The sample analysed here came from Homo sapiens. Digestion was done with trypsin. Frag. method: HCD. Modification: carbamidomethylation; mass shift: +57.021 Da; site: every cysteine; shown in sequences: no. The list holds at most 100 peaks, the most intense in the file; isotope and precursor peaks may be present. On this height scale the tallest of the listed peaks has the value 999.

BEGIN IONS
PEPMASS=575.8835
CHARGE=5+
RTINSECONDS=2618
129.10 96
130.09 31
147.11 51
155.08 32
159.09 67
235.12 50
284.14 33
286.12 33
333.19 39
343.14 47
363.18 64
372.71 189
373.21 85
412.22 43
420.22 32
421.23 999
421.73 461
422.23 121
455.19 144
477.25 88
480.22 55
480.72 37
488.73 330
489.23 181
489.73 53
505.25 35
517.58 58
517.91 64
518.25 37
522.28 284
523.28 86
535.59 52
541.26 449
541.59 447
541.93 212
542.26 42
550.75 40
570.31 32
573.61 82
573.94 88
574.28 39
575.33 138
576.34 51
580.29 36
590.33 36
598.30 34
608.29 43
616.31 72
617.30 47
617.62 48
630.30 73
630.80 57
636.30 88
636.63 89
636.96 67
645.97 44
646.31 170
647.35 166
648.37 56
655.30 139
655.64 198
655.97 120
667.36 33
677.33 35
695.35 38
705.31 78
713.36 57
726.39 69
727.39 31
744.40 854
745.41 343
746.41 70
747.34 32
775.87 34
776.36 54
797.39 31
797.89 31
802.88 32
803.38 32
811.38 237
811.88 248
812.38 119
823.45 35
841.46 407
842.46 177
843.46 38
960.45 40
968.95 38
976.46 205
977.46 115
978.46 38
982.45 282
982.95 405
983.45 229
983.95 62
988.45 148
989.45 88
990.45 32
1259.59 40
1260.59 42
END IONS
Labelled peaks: 147.11: y1 +K, 333.19: y2 +W, 420.22: y3 +S, 477.25: y4 +G, 590.33: y5 +L, 647.35: y6 +G, 744.40: y7 +P, 372.71: y7(2+), 841.46: y8 +P, 421.23: y8(2+), 522.28: b4, 976.46: b10, 488.73: b10(2+), 1259.59: b12 +PW, 630.30: b12(2+), 775.87: b15(2+) +PHG, 517.58: b15(3+), 811.38: b16(2+) +A, 541.26: b16(3+), 573.61: b17(3+) +P, 636.30: b19(3+) +MG, 982.45: b20(2+) +G, 655.30: b20(3+), 129.10: y1-18, 130.09: y1-17, 726.39: y7-18, 823.45: y8-18, 505.25: b4-17, 480.22: b10-17(2+), 802.88: b16-17(2+), 155.08: PG internal, 235.12: HP internal, 284.14: PW internal, 286.12: PMG internal, 343.14: PMGG internal, 363.18: QHP internal, 412.22: PGLGS internal, 455.19: PGGGAD internal, 518.25: PWPH internal, 598.30: PGLGSW internal, 646.31: PWPHGA internal, 159.09: imm. W, 373.21: y7(2+)+i, 421.73: y8(2+)+i, 422.23: y8(2+)+2i, 480.72: b10-17(2+)+i, 489.23: b10(2+)+i, 489.73: b10(2+)+2i, 517.91: b15(3+)+i, 523.28: b4+i, 541.59: b16(3+)+i, 541.93: b16(3+)+2i, 542.26: b16(3+)+3i, 573.94: b17(3+)+i, 574.28: b17(3+)+2i, 630.80: b12(2+)+i, 636.63: b19(3+)+i, 636.96: b19(3+)+2i, 655.64: b20(3+)+i, 655.97: b20(3+)+2i, 727.39: y7-18+i, 745.41: y7+i, 746.41: y7+2i, 803.38: b16-17(2+)+i, 811.88: b16(2+)+i, 812.38: b16(2+)+2i, 842.46: y8+i, 843.46: y8+2i, 977.46: b10+i, 978.46: b10+2i, 982.95: b20(2+)+i, 983.45: b20(2+)+2i, 983.95: b20(2+)+3i, 1260.59: b12+i
Call: KQQHPGGGADPWPHGAPMGGAPPGLGSWK (confidence 99%)
Monoisotopic mass: 2874.3772 Da; Precursor mass error: +1.3 ppm; Source protein: Uronyl 2-sulfotransferase (UST, Q9Y2C2); Protein positions: 4-32